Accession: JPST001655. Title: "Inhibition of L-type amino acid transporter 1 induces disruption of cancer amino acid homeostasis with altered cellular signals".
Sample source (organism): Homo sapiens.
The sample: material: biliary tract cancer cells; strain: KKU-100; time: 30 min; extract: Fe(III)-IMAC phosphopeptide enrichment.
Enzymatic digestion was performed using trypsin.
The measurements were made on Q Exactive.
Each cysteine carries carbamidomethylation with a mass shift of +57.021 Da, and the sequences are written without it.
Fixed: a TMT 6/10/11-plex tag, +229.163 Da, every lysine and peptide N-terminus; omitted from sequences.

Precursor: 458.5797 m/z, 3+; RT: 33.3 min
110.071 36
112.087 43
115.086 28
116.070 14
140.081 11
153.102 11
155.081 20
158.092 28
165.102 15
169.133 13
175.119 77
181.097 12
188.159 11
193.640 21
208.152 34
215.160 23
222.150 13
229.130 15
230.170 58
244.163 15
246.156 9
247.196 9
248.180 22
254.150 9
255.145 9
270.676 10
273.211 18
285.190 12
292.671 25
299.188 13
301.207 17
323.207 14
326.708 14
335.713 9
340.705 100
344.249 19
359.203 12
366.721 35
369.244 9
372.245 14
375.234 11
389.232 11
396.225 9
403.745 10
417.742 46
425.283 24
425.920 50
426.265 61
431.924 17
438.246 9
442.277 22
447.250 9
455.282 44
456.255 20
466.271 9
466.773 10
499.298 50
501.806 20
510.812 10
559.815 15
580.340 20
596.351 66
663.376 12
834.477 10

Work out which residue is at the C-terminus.
It is arginine (R).

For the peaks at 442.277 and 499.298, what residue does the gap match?
The separation is 57.021, consistent with glycine (G) at residue mass 57.021.

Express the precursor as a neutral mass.
1372.717 Da, which is the difference m/z − 1.00728 multiplied by 3.

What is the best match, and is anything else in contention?
RGPGT(+79.97)PGPVAR
ID confidence: 99%

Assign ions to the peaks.
y1 at 175.119, y2 at 246.156, y4 at 442.277, y5 at 499.298, y6 at 596.351, b1++ at 193.640, b2++ at 222.150, b3++ at 270.676, b4++ at 299.188, y1-NH3 at 158.092, y2-NH3 at 229.130, b2-H2O at 425.283, b2-NH3 at 426.265, b4-NH3 at 580.340, b5-H3PO4++ at 340.705, b6-H3PO4++ at 389.232, b7-H3PO4 at 834.477, b7-H3PO4++ at 417.742, b8-H3PO4++ at 466.271, p-H3PO4+++ at 425.920, internal-GP at 155.081, internal-GPV at 254.150, imm(R-NH3) at 112.087, whole tag at 230.170, b8-H3PO4++ isotope at 466.773

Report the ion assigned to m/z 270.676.
The ion b3++ gives the peak at m/z 270.676; it corresponds to the first 3 residues (RGP), charge 2+.

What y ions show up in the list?
y1, y2, y4, y5 and y6.

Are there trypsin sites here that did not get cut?
1, namely after R1.